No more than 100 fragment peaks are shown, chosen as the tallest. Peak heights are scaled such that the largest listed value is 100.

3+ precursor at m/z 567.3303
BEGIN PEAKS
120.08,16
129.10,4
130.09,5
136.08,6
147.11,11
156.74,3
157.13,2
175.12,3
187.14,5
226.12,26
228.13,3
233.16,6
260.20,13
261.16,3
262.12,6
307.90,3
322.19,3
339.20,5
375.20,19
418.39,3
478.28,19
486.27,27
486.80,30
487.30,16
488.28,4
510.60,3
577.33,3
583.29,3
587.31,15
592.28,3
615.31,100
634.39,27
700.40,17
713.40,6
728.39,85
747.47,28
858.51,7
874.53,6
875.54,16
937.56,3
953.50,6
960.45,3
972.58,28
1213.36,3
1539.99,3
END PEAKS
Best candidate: TRIDELPQLFNILK - 0.99
Elemental formula: C78H130N20O22; Calculated mass: 1698.9669 Da; Intensity explained: 88%; Bonds covered: 9 of 13; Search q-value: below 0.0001; Organism: Paracoccus denitrificans; Precursor neutral mass: 1698.969 Da; Order not shown by the fragments: T1-D4, F10-N11
Fragment matches: 615.31 -> b5, 728.39 -> b6, 486.80 -> y8 2+, 972.58 -> y8, 747.47 -> y6, 486.27 -> b4, 634.39 -> y5, 226.12 -> int PQ, 375.20 -> int LFN, 478.28 -> y8-NH3 2+, 700.40 -> a6, 875.54 -> y7, 120.08 -> immonium F, 587.31 -> a5, 260.20 -> y2, 147.11 -> y1, 858.51 -> y7-NH3, 953.50 -> b8, 233.16 -> int LF-CO, 713.40 -> y12-NH3 2+, 262.12 -> int FN, 187.14 -> y3 2+, 130.09 -> y1-NH3, 339.20 -> int LPQ, 129.10 -> y1-H2O, 228.13 -> int NI, 261.16 -> int LF

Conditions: Sample organism: Paracoccus denitrificans SD1. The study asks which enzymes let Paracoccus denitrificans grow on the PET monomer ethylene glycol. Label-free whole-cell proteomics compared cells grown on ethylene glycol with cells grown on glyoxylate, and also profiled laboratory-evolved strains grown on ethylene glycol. Cell pellets lysed in detergent with heat and sonication, reduced (TCEP), alkylated (iodoacetamide), SP3 cleanup and tryptic digest, C18 desalting; nanoLC C18 reversed-phase, Orbitrap, data-independent acquisition. Recorded for this sample: material: cells. Proteolytic enzyme: trypsin. MS instrument: Orbitrap Exploris 480 | fragmentation: HCD.